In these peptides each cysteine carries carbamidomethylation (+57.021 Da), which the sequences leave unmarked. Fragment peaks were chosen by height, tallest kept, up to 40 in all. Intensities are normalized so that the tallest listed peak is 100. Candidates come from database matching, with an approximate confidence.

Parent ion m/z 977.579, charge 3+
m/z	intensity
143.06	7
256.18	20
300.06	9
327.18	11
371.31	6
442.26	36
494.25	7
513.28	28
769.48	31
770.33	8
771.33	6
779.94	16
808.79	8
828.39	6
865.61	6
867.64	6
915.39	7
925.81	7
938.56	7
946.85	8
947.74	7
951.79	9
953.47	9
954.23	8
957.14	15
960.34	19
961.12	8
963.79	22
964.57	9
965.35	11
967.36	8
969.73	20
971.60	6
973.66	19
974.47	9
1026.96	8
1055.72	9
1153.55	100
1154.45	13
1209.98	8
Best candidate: [+43.0058]-VLADALPVGPLLIGPAKPAHILTPSVTAR
Estimated probability: 40%
Measured neutral mass: 2929.715 Da
What each peak is:
| m/z | ion |
|---|---|
| 779.94 | y15(2+) |
| 808.79 | y16(2+) |
| 1026.96 | y20(2+) |
| 1153.55 | y23(2+) |
| 769.48 | y23(3+) |
| 1209.98 | y24(2+) |
| 143.06 | b1 |
| 256.18 | b2 |
| 327.18 | b3 |
| 442.26 | b4 |
| 513.28 | b5 |
| 971.60 | precursor-18(3+) |

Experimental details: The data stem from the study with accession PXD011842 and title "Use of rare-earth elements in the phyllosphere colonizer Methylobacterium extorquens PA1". Sample origin: Methylorubrum extorquens PA1. The sample: strain: PA1; material: bacterial cells; setting: in planta (Arabidopsis thaliana phyllosphere). Proteins were proteolysed with trypsin. Which instrument and fragmentation? Orbitrap Fusion and HCD. Expect fragment mass errors of up to 0.5 m/z.